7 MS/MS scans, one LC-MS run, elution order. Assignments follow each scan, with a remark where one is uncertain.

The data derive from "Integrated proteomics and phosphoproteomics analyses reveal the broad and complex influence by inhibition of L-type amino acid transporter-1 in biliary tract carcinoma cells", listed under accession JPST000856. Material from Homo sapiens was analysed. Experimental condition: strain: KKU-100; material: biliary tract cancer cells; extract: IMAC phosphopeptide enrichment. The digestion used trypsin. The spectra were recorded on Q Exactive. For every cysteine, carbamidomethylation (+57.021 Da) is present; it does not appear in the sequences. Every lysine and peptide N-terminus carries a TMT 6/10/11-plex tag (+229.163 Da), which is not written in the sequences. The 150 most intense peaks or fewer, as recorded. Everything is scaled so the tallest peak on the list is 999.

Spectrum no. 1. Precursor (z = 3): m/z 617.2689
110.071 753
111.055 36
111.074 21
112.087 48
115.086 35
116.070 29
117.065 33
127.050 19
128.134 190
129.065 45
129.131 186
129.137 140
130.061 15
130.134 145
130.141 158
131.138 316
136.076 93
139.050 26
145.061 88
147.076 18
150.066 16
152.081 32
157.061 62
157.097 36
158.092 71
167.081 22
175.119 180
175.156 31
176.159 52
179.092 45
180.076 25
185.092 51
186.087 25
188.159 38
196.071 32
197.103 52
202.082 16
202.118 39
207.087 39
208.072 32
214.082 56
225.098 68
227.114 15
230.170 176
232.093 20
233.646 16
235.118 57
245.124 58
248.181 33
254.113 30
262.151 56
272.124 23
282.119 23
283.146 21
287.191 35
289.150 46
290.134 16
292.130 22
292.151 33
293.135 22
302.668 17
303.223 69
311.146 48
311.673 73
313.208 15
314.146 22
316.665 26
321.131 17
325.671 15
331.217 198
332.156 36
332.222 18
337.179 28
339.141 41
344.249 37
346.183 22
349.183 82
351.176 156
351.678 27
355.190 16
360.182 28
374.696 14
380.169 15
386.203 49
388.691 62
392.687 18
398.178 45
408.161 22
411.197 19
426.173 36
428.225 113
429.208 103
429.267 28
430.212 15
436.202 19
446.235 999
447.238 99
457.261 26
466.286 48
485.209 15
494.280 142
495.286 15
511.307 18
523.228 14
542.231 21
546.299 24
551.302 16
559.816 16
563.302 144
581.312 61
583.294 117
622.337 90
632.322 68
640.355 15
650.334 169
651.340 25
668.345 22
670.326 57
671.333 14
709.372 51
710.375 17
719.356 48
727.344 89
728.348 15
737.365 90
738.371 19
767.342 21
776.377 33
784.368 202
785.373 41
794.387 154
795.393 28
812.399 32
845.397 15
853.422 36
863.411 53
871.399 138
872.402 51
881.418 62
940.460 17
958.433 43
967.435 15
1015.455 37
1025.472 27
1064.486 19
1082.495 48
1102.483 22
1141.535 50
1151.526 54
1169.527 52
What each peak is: 175.119 y1 +R, 262.151 y2 +S, 349.183 y3 +S, 446.235 y4 +P, 583.294 y5 +H, 292.151 y5++, 670.326 y6 +S, 727.344 y7 +G, 784.368 y8 +G, 392.687 y8++, 871.399 y9 +S, 436.202 y9++, 958.433 y10 +S, 1015.455 y11 +G, 331.217 b1 +T, 494.280 b2 +Y, 581.312 b3 +S, 668.345 b4 +S, 158.092 y1-NH3, 245.124 y2-NH3, 332.156 y3-NH3, 428.225 y4-H2O, 429.208 y4-NH3, 283.146 y5-H2O++, 767.342 y8-NH3, 563.302 b3-H2O, 650.334 b4-H2O, 737.365 b5-H3PO4, 794.387 b6-H3PO4, 881.418 b7-H3PO4, 1025.472 b9-H3PO4, 1082.495 b10-H3PO4, 1169.527 b11-H3PO4, 303.223 a1, 466.286 a2, 117.065 GS-CO internal, 127.050 GS-H2O internal, 145.061 GS internal, 157.097 PS-CO internal, 167.081 PS-H2O internal, 185.092 PS internal, 197.103 SH-CO internal, 202.082 SGG internal, 207.087 SH-H2O internal, 214.082 GSS-H2O internal, 225.098 SH internal, 232.093 GSS internal, 235.118 HP internal, 254.113 PSS-H2O internal, 272.124 PSS internal, 282.119 GSH internal, 339.141 GGSH internal, 110.071 imm. H, 112.087 imm. R-NH3, 136.076 imm. Y, 230.170 intact tag, 128.134 reporter ion, 129.131 reporter ion, 129.137 reporter ion, 130.134 reporter ion, 130.141 reporter ion, 131.138 reporter ion, 111.074 imm. H M+1, 332.222 b1 M+1, 430.212 y4-NH3 M+1, 447.238 y4 M+1, 495.286 b2 M+1, 651.340 b4-H2O M+1, 671.333 y6 M+1, 728.348 y7 M+1, 738.371 b5-H3PO4 M+1, 785.373 y8 M+1, 795.393 b6-H3PO4 M+1, 872.402 y9 M+1
Ranked matches:
#1 TYSSS[+79.9663]GSSGGSHPSSR: 65%
#2 TYSS[+79.9663]SGSSGGSHPSSR: 25%

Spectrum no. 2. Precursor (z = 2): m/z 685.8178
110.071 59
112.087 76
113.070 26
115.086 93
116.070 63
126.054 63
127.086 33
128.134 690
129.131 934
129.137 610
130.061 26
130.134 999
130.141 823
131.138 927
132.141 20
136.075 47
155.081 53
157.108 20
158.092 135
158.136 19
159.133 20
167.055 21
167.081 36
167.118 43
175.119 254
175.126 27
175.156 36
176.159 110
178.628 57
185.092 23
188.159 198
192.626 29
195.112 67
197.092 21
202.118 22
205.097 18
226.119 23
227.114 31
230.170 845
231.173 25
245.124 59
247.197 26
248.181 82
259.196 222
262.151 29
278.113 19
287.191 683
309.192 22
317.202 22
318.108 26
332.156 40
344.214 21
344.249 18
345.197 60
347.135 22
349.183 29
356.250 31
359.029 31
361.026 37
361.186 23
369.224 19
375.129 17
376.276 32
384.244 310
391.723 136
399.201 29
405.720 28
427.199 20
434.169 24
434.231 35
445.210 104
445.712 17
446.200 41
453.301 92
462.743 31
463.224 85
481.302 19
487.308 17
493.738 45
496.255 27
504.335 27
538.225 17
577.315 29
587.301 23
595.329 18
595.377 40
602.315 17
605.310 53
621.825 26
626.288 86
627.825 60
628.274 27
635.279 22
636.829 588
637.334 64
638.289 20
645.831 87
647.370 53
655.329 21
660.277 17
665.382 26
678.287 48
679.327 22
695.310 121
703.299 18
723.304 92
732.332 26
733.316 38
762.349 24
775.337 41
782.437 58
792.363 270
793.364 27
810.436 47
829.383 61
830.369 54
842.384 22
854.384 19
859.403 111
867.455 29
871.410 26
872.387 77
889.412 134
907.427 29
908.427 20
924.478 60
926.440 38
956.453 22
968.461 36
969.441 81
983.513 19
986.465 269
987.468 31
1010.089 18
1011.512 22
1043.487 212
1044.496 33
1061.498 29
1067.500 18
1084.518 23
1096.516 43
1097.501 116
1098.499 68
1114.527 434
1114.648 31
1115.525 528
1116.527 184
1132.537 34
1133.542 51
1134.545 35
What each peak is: 175.119 y1 +R, 262.151 y2 +S, 349.183 y3 +S, 463.224 y5 +GG, 626.288 y6 +Y, 287.191 b1 +G, 384.244 b2 +P, 157.108 y1-H2O, 158.092 y1-NH3, 245.124 y2-NH3, 332.156 y3-NH3, 445.210 y5-H2O, 446.200 y5-NH3, 695.310 y7-H3PO4, 792.363 y8-H3PO4, 889.412 y9-H3PO4, 986.465 y10-H3PO4, 493.738 y10-H3PO4++, 647.370 b5-H3PO4, 810.436 b6-H3PO4, 867.455 b7-H3PO4, 924.478 b8-H3PO4, 1011.512 b9-H3PO4, 259.196 a1, 356.250 a2, 453.301 a3, 636.829 prec-H3PO4++, 167.118 PP-CO internal, 195.112 PP internal, 278.113 YGG internal, 112.087 imm. R-NH3, 136.075 imm. Y, 230.170 intact tag, 128.134 reporter ion, 129.131 reporter ion, 129.137 reporter ion, 130.134 reporter ion, 130.141 reporter ion, 131.138 reporter ion, 132.141 reporter ion M+1, 231.173 intact tag M+1, 637.334 prec-H3PO4++ M+1, 793.364 y8-H3PO4 M+1, 987.468 y10-H3PO4 M+1
Ranked matches:
#1 GPPPS[+79.9663]YGGSSR: 99%
Modifications: phosphorylation on S5
Elemental formula: C53[13C]4H89N15[15N]O21P
Monoisotopic mass: 1369.6230 Da
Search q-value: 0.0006

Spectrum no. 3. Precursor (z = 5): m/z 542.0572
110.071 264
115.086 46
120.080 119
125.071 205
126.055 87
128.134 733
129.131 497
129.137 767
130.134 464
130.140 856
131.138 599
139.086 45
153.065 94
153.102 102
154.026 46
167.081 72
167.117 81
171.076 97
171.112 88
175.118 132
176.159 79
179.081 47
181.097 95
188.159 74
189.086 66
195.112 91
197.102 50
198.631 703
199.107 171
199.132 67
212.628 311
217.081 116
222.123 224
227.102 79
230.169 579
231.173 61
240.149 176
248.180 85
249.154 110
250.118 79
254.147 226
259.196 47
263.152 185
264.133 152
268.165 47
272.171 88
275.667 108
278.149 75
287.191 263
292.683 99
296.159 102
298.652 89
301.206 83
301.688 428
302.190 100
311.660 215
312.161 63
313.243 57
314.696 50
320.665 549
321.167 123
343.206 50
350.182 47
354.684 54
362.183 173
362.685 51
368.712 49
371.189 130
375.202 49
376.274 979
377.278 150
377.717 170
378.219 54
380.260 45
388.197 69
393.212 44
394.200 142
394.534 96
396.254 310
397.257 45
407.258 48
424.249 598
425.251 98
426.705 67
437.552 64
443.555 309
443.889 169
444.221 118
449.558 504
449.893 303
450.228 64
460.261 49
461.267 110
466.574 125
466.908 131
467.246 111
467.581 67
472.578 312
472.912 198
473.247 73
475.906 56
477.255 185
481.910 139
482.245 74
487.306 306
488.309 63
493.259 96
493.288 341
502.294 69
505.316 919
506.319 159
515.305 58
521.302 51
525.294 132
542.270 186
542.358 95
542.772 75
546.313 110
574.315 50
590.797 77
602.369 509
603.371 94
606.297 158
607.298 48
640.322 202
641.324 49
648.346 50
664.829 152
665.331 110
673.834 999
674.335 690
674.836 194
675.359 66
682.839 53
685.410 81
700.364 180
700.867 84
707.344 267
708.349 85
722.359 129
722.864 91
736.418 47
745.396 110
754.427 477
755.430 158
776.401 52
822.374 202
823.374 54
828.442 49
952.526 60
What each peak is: 376.274 y1 +K, 505.316 y2 +E, 602.369 y3 +P, 301.688 y3++, 287.191 b1 +G, 424.249 b2 +H, 212.628 b2++, 525.294 b3 +T, 263.152 b3++, 640.322 b4 +D, 320.665 b4++, 371.189 b5++ +T, 590.797 b9++, 394.200 b9+++, 487.306 y2-H2O, 292.683 y3-H2O++, 685.410 y4-H3PO4, 343.206 y4-H3PO4++, 254.147 b3-H2O++, 311.660 b4-H2O++, 362.183 b5-H2O++, 426.705 b6-H2O++, 673.834 b11-H3PO4++, 722.359 b12-H3PO4++, 259.196 a1, 396.254 a2, 167.117 PP-CO internal, 171.076 TS-H2O internal, 171.112 PT-CO internal, 181.097 PT-H2O internal, 189.086 TS internal, 195.112 PP internal, 199.107 PT internal, 217.081 TD internal, 227.102 PE internal, 278.149 PPT-H2O internal, 296.159 PPT internal, 393.212 PPPT internal, 444.221 TEGR internal, 110.071 imm. H, 230.169 intact tag, 128.134 reporter ion, 129.131 reporter ion, 129.137 reporter ion, 130.134 reporter ion, 130.140 reporter ion, 131.138 reporter ion, 231.173 intact tag M+1, 302.190 y3++ M+1, 312.161 b4-H2O++ M+1, 321.167 b4++ M+1, 362.685 b5-H2O++ M+1, 377.278 y1 M+1, 394.534 b9+++ M+1, 397.257 a2 M+1, 425.251 b2 M+1, 488.309 y2-H2O M+1, 506.319 y2 M+1, 603.371 y3 M+1, 641.324 b4 M+1, 674.335 b11-H3PO4++ M+1, 674.836 b11-H3PO4++ M+2, 722.864 b12-H3PO4++ M+1
Ranked matches:
#1 GHTDTEGRPPS[+79.9663]PPPTST[+79.9663]PEK: 65%
#2 GHTDT[+79.9663]EGRPPSPPPTST[+79.9663]PEK: 15%
#3 GHTDTEGRPPS[+79.9663]PPPT[+79.9663]STPEK: 5%
#4 GHTDTEGRPPSPPPTS[+79.9663]T[+79.9663]PEK: 5%

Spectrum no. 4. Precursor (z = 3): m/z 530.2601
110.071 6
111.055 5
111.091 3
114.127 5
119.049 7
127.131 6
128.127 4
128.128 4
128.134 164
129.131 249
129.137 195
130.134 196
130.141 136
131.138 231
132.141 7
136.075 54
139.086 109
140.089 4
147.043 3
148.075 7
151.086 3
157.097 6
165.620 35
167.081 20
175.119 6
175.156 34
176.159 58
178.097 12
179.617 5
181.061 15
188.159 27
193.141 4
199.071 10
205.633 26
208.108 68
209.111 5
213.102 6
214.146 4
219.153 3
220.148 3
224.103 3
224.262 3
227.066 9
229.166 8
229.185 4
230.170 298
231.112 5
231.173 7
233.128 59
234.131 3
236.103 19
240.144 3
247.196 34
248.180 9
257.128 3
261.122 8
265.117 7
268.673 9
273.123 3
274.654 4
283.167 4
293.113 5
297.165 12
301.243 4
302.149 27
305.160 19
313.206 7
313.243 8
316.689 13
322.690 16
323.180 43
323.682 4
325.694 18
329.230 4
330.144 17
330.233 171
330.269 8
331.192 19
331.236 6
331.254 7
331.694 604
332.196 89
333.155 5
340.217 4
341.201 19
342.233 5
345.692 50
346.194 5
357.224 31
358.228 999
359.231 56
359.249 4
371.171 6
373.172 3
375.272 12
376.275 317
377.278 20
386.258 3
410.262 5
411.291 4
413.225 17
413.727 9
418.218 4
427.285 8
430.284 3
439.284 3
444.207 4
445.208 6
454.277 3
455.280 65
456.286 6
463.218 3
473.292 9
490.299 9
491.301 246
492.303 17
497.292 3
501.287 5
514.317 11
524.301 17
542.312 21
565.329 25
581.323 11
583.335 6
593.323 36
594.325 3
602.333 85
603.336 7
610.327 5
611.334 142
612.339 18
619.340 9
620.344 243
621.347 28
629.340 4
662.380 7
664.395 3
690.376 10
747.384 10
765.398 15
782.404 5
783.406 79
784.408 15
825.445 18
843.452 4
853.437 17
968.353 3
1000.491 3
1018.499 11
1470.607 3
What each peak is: 376.275 y1 +K, 491.301 y2 +D, 620.344 y3 +E, 783.406 y4 +Y, 358.228 b1 +Q, 455.280 b2 +P, 542.312 b3 +S, 359.249 y1-NH3, 473.292 y2-H2O, 602.333 y3-H2O, 765.398 y4-H2O, 524.301 b3-H2O, 611.334 b4-H3PO4, 1000.491 b7-H3PO4, 330.233 a1, 427.285 a2, 514.317 a3, 233.128 PY-CO internal, 261.122 PY internal, 265.117 YE-CO internal, 293.113 YE internal, 136.075 imm. Y, 230.170 intact tag, 127.131 reporter ion, 128.127 reporter ion, 128.128 reporter ion, 128.134 reporter ion, 129.131 reporter ion, 129.137 reporter ion, 130.134 reporter ion, 130.141 reporter ion, 131.138 reporter ion, 132.141 reporter ion M+1, 231.173 intact tag M+1, 234.131 PY-CO internal M+1, 331.236 a1 M+1, 359.231 b1 M+1, 377.278 y1 M+1, 456.286 b2 M+1, 492.303 y2 M+1, 603.336 y3-H2O M+1, 612.339 b4-H3PO4 M+1, 621.347 y3 M+1, 784.408 y4 M+1
Ranked matches:
#1 QPSS[+79.9663]PYEDK: 98%
Modifications: phosphorylation on S4
Elemental formula: C61[13C]8H108N13[15N]2O25P
Monoisotopic mass: 1587.7587 Da

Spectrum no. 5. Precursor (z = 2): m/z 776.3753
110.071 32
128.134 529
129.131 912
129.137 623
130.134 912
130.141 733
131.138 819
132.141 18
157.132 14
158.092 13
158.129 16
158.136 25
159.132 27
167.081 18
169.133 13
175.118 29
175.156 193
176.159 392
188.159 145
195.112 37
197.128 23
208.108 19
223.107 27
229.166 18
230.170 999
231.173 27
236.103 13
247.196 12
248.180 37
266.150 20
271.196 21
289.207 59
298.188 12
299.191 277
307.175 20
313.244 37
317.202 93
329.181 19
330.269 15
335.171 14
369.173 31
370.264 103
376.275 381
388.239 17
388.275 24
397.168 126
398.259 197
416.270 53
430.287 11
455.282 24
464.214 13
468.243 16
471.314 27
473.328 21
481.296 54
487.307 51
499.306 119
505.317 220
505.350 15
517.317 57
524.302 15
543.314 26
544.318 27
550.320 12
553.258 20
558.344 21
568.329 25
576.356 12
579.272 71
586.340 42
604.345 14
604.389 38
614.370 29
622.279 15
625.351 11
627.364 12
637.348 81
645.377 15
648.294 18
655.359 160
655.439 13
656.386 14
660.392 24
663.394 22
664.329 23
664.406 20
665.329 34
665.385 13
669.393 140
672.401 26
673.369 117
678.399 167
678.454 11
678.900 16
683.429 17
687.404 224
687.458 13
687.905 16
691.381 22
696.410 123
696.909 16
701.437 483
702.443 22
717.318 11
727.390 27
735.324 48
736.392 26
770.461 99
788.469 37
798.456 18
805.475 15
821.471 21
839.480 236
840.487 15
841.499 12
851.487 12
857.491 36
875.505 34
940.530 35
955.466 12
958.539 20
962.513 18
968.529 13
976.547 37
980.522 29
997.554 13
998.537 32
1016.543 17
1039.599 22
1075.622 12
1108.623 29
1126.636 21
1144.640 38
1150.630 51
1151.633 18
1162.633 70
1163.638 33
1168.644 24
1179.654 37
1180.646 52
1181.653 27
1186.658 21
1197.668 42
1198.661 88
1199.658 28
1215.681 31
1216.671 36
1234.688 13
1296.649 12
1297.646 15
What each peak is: 376.275 y1 +K, 505.317 y2 +E, 604.389 y3 +V, 701.437 y4 +P, 955.466 y6 +SS[+79.9663], 397.168 b1 +S[+79.9663], 487.307 y2-H2O, 683.429 y4-H2O, 770.461 y5-H3PO4, 857.491 y6-H3PO4, 958.539 y7-H3PO4, 398.259 b2-H3PO4, 499.306 b3-H3PO4, 579.272 b3-H2O, 586.340 b4-H3PO4, 369.173 a1, 468.243 a2, 727.390 prec-H3PO4++, 230.170 intact tag, 128.134 reporter ion, 129.131 reporter ion, 129.137 reporter ion, 130.134 reporter ion, 130.141 reporter ion, 131.138 reporter ion, 132.141 reporter ion M+1, 231.173 intact tag M+1, 702.443 y4 M+1
Ranked matches:
#1 S[+79.9663]VTSS[+79.9663]PVEK: 85%
Modifications: phosphorylation on S1 and phosphorylation on S5
Elemental formula: C55[13C]8H110N12[15N]2O26P2
Monoisotopic mass: 1550.7400 Da

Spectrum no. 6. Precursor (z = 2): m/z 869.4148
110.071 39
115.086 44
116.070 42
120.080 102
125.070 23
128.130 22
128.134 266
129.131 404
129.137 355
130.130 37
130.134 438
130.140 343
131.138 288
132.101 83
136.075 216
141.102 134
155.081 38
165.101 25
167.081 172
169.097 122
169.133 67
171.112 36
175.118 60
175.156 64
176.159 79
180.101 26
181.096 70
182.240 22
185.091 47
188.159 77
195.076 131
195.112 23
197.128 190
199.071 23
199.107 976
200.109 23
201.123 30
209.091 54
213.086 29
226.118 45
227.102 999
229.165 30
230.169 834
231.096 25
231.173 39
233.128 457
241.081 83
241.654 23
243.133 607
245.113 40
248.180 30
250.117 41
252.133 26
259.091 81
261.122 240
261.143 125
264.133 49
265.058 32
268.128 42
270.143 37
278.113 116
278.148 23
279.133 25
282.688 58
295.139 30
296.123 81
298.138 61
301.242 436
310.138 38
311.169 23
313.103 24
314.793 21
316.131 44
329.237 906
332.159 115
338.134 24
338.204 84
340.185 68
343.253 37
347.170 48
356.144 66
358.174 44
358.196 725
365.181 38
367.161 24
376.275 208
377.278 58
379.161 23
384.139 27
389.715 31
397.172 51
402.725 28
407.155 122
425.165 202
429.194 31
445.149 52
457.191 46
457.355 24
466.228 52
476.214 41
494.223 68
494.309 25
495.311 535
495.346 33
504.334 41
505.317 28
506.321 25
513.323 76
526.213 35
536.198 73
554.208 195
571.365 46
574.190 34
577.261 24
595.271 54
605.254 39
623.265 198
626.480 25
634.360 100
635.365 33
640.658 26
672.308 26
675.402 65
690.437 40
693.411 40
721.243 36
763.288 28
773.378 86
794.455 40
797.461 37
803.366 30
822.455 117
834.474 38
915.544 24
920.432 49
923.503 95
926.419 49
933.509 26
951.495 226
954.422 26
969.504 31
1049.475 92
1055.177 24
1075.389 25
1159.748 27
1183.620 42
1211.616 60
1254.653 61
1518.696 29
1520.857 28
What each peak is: 132.101 y1 +L, 261.143 y2 +E, 358.196 y3 +P, 329.237 b1 +V, 920.432 b6, 1049.475 b7 +E, 243.133 y2-H2O, 340.185 y3-H2O, 495.311 b3-H3PO4, 693.411 b5-H3PO4, 773.378 b5-H2O, 822.455 b6-H3PO4, 951.495 b7-H3PO4, 1211.616 b9-H3PO4, 301.242 a1, 298.138 APE internal, 332.159 PYA internal, 338.134 EEP-H2O internal, 356.144 EEP internal, 457.191 PTEE internal, 721.243 PS[+79.9663]PTEE internal, 136.075 imm. Y, 230.169 intact tag, 128.130 reporter ion, 128.134 reporter ion, 129.131 reporter ion, 129.137 reporter ion, 130.130 reporter ion, 130.134 reporter ion, 130.140 reporter ion, 131.138 reporter ion, 231.173 intact tag M+1
Ranked matches:
#1 VPS[+79.9663]PTEEPYAPEL: 75%
#2 VPSPT[+79.9663]EEPYAPEL: 20%

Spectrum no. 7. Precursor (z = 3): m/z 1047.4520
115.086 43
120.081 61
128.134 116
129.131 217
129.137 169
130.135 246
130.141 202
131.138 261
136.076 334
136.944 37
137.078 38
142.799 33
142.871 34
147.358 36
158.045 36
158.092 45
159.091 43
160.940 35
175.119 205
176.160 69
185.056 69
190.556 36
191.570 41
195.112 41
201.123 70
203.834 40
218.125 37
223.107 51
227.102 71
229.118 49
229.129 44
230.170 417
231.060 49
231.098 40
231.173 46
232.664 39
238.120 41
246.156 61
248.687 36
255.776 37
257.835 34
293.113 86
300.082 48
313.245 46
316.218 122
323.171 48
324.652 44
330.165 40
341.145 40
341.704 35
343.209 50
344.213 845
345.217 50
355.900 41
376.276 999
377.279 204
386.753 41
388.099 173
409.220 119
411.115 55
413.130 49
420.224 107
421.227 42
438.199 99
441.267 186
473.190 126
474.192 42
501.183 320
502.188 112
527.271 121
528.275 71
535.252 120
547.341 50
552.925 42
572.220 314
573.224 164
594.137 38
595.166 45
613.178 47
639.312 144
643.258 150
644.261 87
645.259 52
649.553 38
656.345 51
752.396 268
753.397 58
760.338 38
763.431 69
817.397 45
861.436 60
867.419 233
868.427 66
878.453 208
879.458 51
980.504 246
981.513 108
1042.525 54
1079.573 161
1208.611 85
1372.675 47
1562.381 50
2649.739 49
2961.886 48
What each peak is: 175.119 y1 +R, 246.156 y2 +A, 409.220 y3 +Y, 639.312 y5 +TE, 752.396 y6 +L, 867.419 y7 +D, 980.504 y8 +L, 1079.573 y9 +V, 1208.611 y10 +E, 344.213 b1 +N, 441.267 b2 +P, 763.431 b5 +PPQ, 878.453 b6 +D, 158.092 y1-NH3, 229.129 y2-NH3, 861.436 b6-NH3, 316.218 a1, 323.171 PPQ internal, 330.165 DLT internal, 341.145 PQD internal, 420.224 PPPQ internal, 438.199 PPQD internal, 535.252 PPPQD internal, 136.076 imm. Y, 230.170 intact tag, 128.134 reporter ion, 129.131 reporter ion, 129.137 reporter ion, 130.135 reporter ion, 130.141 reporter ion, 131.138 reporter ion, 137.078 imm. Y M+1, 231.173 intact tag M+1, 345.217 b1 M+1, 421.227 PPPQ internal M+1, 753.397 y6 M+1, 868.427 y7 M+1, 879.458 b6 M+1, 981.513 y8 M+1
Ranked matches:
#1 NPPPQDY[+79.9663]ESDDDSYEVLDLTEYAR: 45%
#2 NPPPQDYES[+79.9663]DDDSYEVLDLTEYAR: 20%
#3 NPPPQDYESDDDS[+79.9663]YEVLDLTEYAR: 15%
#4 NPPPQDYESDDDSY[+79.9663]EVLDLTEYAR: 15%